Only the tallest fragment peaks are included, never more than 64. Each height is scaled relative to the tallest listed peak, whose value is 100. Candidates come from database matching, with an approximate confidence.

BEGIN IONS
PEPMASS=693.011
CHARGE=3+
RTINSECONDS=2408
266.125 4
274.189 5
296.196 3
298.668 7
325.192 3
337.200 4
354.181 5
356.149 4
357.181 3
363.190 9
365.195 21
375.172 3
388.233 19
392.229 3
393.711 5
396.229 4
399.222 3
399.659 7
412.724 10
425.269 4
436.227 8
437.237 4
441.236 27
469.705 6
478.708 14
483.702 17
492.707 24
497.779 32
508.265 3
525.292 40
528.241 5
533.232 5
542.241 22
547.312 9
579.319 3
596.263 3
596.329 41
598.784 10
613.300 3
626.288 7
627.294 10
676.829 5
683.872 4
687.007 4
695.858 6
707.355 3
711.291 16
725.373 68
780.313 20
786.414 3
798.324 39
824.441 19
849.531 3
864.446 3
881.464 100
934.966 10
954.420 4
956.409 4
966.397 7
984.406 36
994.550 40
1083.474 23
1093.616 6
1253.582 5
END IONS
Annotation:
274.19 y_2 +VR
388.23 y_3 +N
525.29 y_4 +H
596.33 y_5 +A
298.67 y_5²⁺
725.37 y_6 +E
363.19 y_6²⁺
824.44 y_7 +V
412.72 y_7²⁺
881.46 y_8 +G
441.24 y_8²⁺
994.55 y_9 +L
497.78 y_9²⁺
1093.62 y_10 +V
547.31 y_10²⁺
683.87 y_12²⁺ +SW
934.97 y_17²⁺
266.13 b_3 +HAG
365.20 b_4 +V
596.26 b_6 +AC(cam)
711.29 b_7 +D
356.15 b_7²⁺
798.32 b_8 +S
984.41 b_9 +W
492.71 b_9²⁺
1083.47 b_10 +V
542.24 b_10²⁺
598.78 b_11²⁺ +L
1253.58 b_12 +G
627.29 b_12²⁺
676.83 b_13²⁺ +V
508.27 y_4-NH3
354.18 y_6-H2O²⁺
780.31 b_8-H2O
966.40 b_9-H2O
483.70 b_9-H2O²⁺
533.23 b_10-H2O²⁺
337.20 a_4
956.41 a_9
687.01 parent-H2O³⁺
357.18 int GVEA
Proposed peptide: HAGVAC(cam)DSWVLGVEAHNVR (99%)
Modified residues: carbamidomethylation on C6 | Chemical formula: C89H137N29O27S | Matched intensity: 87% | Backbone bonds with an ion: 15 of 18 | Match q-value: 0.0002 | Source protein: Stem 28 kDa glycoprotein (LOC123449954, A0A8I6YBA2) | Protein's organism: Hordeum vulgare

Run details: Origin (species): Hordeum vulgare. Conditions of this sample: strain: Morex. The peptides result from digestion with trypsin. MS instrument: maXis.